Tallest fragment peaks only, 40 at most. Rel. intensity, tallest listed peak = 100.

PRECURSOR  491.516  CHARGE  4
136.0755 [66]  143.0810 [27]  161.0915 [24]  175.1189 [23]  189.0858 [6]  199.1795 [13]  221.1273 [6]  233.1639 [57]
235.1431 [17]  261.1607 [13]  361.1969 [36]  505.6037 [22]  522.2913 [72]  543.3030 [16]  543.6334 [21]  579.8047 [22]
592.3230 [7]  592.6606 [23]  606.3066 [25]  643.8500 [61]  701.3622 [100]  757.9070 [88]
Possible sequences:
1) STFLIDKDGVLRQEWR (confidence 0.99)
Modified residues: none; Formula: C88H139N25O26; Bond coverage: 9 of 15; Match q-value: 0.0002
Fragment matches: 161.0915 a2, 175.1189 y1, 189.0858 b2, 233.1639 FL-CO internal, 261.1607 FL internal, 361.1969 y2, 505.6037 y12+++, 522.2913 y8++, 543.3030 y13+++, 543.6334 y13+++ 13C, 579.8047 y9++, 592.3230 y14+++, 643.8500 y10++, 701.3622 y11++, 757.9070 y12++

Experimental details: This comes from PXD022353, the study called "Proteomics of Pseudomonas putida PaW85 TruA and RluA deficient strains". Species sampled: Pseudomonas putida KT2440. Sample details: strain: PaW85 (KT2440 isogenic); material: whole cells; genotype: truA deletion; medium: M9 glucose + casamino acids; time: mid-log phase. The digest was prepared with trypsin. Data acquired on LTQ Orbitrap XL.